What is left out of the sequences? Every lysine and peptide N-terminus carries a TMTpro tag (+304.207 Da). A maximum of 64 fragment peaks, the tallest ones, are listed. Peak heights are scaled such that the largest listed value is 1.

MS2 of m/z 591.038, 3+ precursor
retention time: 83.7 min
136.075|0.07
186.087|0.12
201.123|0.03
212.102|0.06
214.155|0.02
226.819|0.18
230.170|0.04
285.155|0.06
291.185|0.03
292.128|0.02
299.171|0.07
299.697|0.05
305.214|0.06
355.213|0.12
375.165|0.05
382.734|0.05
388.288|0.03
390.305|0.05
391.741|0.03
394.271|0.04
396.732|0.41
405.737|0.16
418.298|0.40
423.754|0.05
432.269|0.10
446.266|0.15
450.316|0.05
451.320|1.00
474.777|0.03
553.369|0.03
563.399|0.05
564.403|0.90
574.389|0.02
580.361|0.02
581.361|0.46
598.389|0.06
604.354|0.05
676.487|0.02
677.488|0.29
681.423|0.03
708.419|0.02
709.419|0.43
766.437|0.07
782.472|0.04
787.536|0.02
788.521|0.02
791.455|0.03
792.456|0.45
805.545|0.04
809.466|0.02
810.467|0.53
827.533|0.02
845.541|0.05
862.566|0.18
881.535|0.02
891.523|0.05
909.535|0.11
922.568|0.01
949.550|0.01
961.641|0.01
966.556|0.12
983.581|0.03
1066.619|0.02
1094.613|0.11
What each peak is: y1 +K (451.320), y2 +I (564.403), y3 +L (677.488), y4 +Q (805.545), y5 +G (862.566), y6 +V (961.641), b1 +L (418.298), b2 +Y (581.361), b3 +Q (709.419), b4 +T (810.467), b5 +V (909.535), b6 +G (966.556), b7 +Q (1094.613), y4-H2O (787.536), y4-NH3 (788.521), y5-NH3 (845.541), b4-H2O (792.456), b5-H2O (891.523), a1 (390.305), a2 (553.369), a3 (681.423), a4 (782.472), a5 (881.535), a7 (1066.619), int GQ (186.087), int TV (201.123), int VGQ (285.155), int YQ (292.128), int GQL (299.171), Y immonium (136.075), tag ion (305.214)
Likeliest peptide: LYQTVGQLIK
Estimated confidence: high, 99%
Modified residues: only the fixed ones
Elemental formula: C70[13C]14H141N15[15N]4O21
Theoretical neutral mass: 1770.0901 Da
Bonds covered: 9 of 9
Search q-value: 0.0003
Precursor neutral mass: 1770.092 Da

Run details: Peptides were produced with trypsin as the protease. Acquisition was done on Orbitrap Fusion Lumos.